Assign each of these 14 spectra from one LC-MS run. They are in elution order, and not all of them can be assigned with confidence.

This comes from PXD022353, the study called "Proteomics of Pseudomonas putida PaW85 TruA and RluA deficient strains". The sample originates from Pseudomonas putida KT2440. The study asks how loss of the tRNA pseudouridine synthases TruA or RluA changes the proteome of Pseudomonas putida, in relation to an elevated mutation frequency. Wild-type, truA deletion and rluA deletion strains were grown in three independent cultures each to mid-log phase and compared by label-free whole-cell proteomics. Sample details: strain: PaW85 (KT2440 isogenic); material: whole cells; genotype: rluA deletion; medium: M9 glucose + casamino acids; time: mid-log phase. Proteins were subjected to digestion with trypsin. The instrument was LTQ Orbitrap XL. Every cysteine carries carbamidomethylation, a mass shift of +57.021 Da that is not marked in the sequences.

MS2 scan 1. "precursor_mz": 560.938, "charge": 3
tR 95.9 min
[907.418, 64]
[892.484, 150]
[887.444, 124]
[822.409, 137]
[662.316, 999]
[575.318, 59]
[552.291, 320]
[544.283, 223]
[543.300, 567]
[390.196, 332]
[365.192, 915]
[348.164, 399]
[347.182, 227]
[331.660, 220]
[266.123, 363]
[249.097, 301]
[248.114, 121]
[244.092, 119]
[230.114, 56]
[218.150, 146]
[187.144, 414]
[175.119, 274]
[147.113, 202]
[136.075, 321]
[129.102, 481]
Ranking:
1. SKAAVSVDEMPSMEAK as its M+1 isotope | low
2. SKAAVTVDDMPSMEAK as its M+1 isotope | very low
Peak annotations, taking the likeliest candidate: 147.113 [y1], 218.150 [y2], 662.316 [y6], 331.660 [y6^2], 887.444 [b9], 129.102 [y1-18]

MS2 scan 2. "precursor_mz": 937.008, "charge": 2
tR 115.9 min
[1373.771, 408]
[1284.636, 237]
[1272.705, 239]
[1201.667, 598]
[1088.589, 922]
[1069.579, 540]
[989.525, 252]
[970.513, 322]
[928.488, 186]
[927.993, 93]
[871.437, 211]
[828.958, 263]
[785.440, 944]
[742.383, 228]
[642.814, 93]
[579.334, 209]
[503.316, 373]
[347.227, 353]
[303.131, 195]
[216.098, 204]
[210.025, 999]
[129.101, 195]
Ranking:
1. TNSPVTAIVQDKDGVTVK as its M+1 isotope | very high
Peak annotations: 347.227 [y3], 503.316 [y5], 989.525 [y9], 1088.589 [y10], 1201.667 [y11], 1272.705 [y12], 1373.771 [y13], 785.440 [y15^2], 828.958 [y16^2], 216.098 [b2], 303.131 [b3], 129.101 [y1-18], 927.993 [p-17^2], 928.488 [p-17^2 13C]

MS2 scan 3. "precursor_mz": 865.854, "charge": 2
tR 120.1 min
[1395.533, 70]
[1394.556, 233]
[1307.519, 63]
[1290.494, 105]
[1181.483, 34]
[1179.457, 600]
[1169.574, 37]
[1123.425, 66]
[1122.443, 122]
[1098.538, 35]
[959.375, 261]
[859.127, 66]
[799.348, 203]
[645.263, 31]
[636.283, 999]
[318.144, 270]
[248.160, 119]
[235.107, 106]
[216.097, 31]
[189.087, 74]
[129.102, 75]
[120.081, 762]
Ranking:
1. TSFSQGYCYPCMTK as its M+1 isotope | very high
Peak annotations: 248.160 [y2], 636.283 [y5], 799.348 [y6], 959.375 [y7], 1122.443 [y8], 1179.457 [y9], 1307.519 [y10], 1394.556 [y11], 189.087 [b2], 129.102 [y1-18], 1290.494 [y10-17], 645.263 [y10-18^2], 318.144 [b3-18], 216.097 [internal SQ], 235.107 [internal SF], 120.081 [immonium F]

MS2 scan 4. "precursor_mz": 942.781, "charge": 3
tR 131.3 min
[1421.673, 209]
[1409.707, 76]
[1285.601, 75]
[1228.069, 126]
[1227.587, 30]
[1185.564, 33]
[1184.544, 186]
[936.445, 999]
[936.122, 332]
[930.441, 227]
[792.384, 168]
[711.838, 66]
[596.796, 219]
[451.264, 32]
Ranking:
1. QNKSEN(deam)LSATELSHTYTQPEDYIR as its M+1 isotope | low
2. QNKSENLSATELSHTYTQPEDYIR as its M+2 isotope | very low
3. QN(deam)KSENLSATELSHTYTQPEDYIR as its M+1 isotope | very low
Peak annotations, taking the likeliest candidate: 451.264 [y3], 792.384 [y6], 1184.544 [y9], 1285.601 [y10], 711.838 [y11^2], 1228.069 [y21^2], 936.445 [p-18^3]

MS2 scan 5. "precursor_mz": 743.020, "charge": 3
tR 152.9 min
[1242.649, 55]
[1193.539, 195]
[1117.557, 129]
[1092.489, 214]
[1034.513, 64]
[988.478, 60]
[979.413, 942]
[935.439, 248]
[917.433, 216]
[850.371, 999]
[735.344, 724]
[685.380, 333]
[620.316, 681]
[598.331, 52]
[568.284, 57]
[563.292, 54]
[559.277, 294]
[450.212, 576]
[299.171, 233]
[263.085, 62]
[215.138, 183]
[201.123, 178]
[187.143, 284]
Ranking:
1. LSFDKDAGTVTLEDN(deam)GIGMSR | very high
Peak annotations: 450.212 [y4], 563.292 [y5], 620.316 [y6], 735.344 [y7], 850.371 [y8], 979.413 [y9], 1092.489 [y10], 1193.539 [y11], 201.123 [b2], 935.439 [b9], 1034.513 [b10], 568.284 [b11^2], 917.433 [b9-18], 1117.557 [b11-18], 559.277 [b11-18^2], 187.143 [internal TL-28], 215.138 [internal TL]

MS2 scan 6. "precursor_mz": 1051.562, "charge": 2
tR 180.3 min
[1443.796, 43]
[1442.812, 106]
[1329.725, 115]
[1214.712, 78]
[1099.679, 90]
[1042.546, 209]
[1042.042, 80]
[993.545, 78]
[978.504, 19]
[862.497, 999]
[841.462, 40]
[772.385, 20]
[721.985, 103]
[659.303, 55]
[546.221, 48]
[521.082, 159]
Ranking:
1. DFDPALLDDKLLREEALK as its M+1 isotope | high
Peak annotations: 1099.679 [y9], 1214.712 [y10], 1329.725 [y11], 1442.812 [y12], 862.497 [y15^2], 993.545 [y17^2], 546.221 [b5], 659.303 [b6], 772.385 [b7], 841.462 [y7-17], 1042.042 [p-18^2], 1042.546 [p-17^2]

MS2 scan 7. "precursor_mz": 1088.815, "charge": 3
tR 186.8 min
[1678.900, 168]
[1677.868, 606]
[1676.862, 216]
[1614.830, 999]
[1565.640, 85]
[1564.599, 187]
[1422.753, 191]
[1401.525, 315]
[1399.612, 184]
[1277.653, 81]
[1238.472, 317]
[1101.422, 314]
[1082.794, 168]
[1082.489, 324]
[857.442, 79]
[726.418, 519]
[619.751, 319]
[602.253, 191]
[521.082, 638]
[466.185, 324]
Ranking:
1. LRLVEDMPDEQAMGLYYHEEYVDMCR as its M+2 isotope | low
Peak annotations: 466.185 [y3], 1101.422 [y8], 1238.472 [y9], 619.751 [y9^2], 1401.525 [y10], 1564.599 [y11], 726.418 [b6], 857.442 [b7], 1082.489 [p-17^3]

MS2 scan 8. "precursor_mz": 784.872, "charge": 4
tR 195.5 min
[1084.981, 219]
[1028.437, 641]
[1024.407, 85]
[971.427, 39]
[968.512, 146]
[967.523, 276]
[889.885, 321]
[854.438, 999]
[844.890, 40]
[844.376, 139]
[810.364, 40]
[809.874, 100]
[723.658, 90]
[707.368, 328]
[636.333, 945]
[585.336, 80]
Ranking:
1. GLMDKDAAERLSESDCYNLIFAPGFSTK as its M+1 isotope | high
Peak annotations: 636.333 [y6], 707.368 [y7], 854.438 [y8], 967.523 [y9], 809.874 [b15^2], 889.885 [b16^2], 1028.437 [b18^2], 1084.981 [b19^2], 723.658 [b19^3]

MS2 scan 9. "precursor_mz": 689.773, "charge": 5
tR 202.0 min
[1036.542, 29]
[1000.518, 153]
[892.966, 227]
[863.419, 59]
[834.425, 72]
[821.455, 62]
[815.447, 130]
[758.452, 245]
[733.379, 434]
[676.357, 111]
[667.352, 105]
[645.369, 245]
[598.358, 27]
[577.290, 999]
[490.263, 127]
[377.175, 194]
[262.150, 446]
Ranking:
1. MLKPLSLSQLTTALKGQHIGGDATFTGVSIDSR as its M+2 isotope | high
Peak annotations: 262.150 [y2], 377.175 [y3], 490.263 [y4], 577.290 [y5], 676.357 [y6], 733.379 [y7], 834.425 [y8], 821.455 [b24^3]

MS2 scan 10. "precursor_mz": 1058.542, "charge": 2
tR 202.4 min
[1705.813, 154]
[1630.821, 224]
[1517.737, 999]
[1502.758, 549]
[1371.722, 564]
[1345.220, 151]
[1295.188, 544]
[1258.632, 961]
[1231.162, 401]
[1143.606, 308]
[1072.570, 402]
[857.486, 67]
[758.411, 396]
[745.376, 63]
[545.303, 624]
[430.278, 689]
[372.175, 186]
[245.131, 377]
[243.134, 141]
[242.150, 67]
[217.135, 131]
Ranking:
1. LMLQQMIDASQVNVN(deam)GVVR | low
2. IMLQQMIDASQVNVN(deam)GVVR | low
Peak annotations, taking the likeliest candidate: 430.278 [y4], 545.303 [y5], 758.411 [y7], 857.486 [y8], 1072.570 [y10], 1143.606 [y11], 1258.632 [y12], 1371.722 [y13], 1502.758 [y14], 1630.821 [y15], 245.131 [b2], 745.376 [b6], 217.135 [a2], 242.150 [internal LQ]

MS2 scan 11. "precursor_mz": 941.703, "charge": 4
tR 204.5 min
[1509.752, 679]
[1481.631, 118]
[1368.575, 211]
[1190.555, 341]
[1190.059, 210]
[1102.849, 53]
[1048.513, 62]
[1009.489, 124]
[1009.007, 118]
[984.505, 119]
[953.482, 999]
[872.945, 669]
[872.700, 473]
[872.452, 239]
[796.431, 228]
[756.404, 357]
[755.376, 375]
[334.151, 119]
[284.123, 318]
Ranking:
1. FWEEDPKTYGDIVFQPDALPEEVASTPLSHSQK as its M+3 isotope | low
2. FWEEDPKTYGDIVFQ(deam)PDALPEEVASTPLSHSQK as its M+2 isotope | very low
Peak annotations, taking the likeliest candidate: 796.431 [y7], 984.505 [y9], 1509.752 [y14], 755.376 [y14^2], 953.482 [y18^2], 334.151 [b2], 1368.575 [b11], 1481.631 [b12], 1009.007 [y19-17^2], 284.123 [internal PDA]

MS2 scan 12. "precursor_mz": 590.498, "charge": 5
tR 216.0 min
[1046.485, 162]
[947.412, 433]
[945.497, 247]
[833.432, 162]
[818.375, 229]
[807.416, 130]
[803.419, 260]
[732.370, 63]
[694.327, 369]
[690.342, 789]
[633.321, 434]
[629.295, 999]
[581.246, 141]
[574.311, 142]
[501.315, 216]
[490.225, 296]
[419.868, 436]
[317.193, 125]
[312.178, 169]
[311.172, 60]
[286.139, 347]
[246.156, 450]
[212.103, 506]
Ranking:
1. GLDIDQLPHVVNFELPNVEEDYVHR as its M+1 isotope | high
Peak annotations: 312.178 [y2], 574.311 [y4], 818.375 [y6], 947.412 [y7], 1046.485 [y8], 629.295 [y10^2], 419.868 [y10^3], 286.139 [b3], 212.103 [internal PN], 311.172 [internal PNV], 490.225 [internal VNFE]

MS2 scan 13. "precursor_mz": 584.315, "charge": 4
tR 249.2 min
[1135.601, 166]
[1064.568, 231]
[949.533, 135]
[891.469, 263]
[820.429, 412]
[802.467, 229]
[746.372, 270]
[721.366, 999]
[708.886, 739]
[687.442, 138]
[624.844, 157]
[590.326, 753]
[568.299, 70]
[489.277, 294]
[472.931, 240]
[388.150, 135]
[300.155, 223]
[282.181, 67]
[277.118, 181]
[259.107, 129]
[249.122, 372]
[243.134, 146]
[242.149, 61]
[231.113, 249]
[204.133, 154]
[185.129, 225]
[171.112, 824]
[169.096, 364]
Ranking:
1. GIEFELLNPALADFDLEKLGK as its M+2 isotope | high
Peak annotations: 204.133 [y2], 687.442 [y6], 802.467 [y7], 949.533 [y8], 1064.568 [y9], 1135.601 [y10], 568.299 [y10^2], 624.844 [y11^2], 708.886 [y13^2], 472.931 [y13^3], 171.112 [b2], 300.155 [b3], 169.096 [internal PA], 185.129 [internal AL], 243.134 [internal IE], 249.122 [internal EF-28], 259.107 [internal EF-18], 277.118 [internal EF], 282.181 [internal PAL]

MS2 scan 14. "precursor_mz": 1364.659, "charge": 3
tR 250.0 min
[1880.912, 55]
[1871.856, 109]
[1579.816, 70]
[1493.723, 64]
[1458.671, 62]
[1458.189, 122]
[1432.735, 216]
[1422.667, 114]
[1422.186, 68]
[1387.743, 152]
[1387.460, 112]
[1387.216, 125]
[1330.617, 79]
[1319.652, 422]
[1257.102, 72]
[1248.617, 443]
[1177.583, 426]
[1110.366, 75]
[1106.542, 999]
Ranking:
1. CAGFIHKGNEGVMVGGDAAPELTEAFLAAAPSIAEAYEAR as its M+1 isotope | low
2. CAGFIHKGN(deam)EGVMVGGDAAPELTEAFLAAAPSIAEAYEAR | very low
Peak annotations, taking the likeliest candidate: 1106.542 [y10], 1177.583 [y11], 1248.617 [y12], 1319.652 [y13], 1432.735 [y14], 1579.816 [y15], 1880.912 [y18], 1871.856 [b19], 1422.186 [b28^2]